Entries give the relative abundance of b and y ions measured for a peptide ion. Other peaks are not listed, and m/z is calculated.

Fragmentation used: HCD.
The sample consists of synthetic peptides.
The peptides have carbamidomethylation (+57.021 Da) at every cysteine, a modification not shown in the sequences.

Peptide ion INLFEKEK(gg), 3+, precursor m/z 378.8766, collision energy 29
228.134	999	b2+
261.156	290	y1+
341.218	80	b3+
390.198	200	y2+
397.706	60	y5++
454.248	80	y6++
488.287	100	b4+
518.293	400	y3+
647.336	509	y4+
794.404	719	y5+
907.488	190	y6+

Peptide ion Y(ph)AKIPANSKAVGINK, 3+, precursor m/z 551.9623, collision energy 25
147.113	480	y1+
216.134	50	y4++
261.156	280	y2+
365.235	110	y7++
408.751	120	y8++
419.697	40	b7++
431.261	270	y4+
443.169	380	b3+
465.772	60	y9++
527.260	50	b9++
530.330	340	y5+
549.817	989	y11++
556.253	759	b4+
562.779	310	b10++
601.367	999	y6+
606.359	400	y12++
612.313	240	b11++
640.824	120	b12++
670.406	190	y13++
697.366	240	b13++
724.343	300	b6+
729.462	180	y7+
754.387	480	b14++
816.494	130	y8+
838.386	150	b7+
925.418	150	b8+
930.537	40	y9+
1053.513	40	b9+

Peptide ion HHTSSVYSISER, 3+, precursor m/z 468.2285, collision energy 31
175.119	200	y1+
275.125	310	b2+
275.622	20	b5++
304.162	70	y2+
376.173	40	b3+
377.690	10	y6++
391.194	519	y3+
406.688	10	b7++
450.204	20	b8++
463.205	30	b4+
504.278	390	y4+
550.237	230	b5+
591.310	999	y5+
649.305	290	b6+
754.373	539	y6+
812.369	40	b7+
853.441	10	y7+
899.401	20	b8+